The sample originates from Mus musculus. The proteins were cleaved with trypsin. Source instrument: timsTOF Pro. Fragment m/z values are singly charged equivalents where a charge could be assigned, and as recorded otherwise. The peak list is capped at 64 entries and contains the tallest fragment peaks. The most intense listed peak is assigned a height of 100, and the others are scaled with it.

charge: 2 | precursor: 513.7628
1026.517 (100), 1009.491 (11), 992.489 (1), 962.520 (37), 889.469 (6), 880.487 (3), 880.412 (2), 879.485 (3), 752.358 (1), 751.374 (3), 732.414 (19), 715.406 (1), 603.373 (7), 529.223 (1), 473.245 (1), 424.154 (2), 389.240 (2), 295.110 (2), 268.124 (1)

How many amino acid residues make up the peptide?
7 residues.

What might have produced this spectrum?
M(ox)FEK(hib)LEK
Probability correct: 90%
Close rivals: none

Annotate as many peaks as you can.
1026.517 [parent], 732.414 [y5], 603.373 [y4], 880.487 [y6 isotope], 879.485 [y6], 751.374 [b5], 424.154 [b3], 880.412 [b6], 389.240 [y3], 295.110 [b2]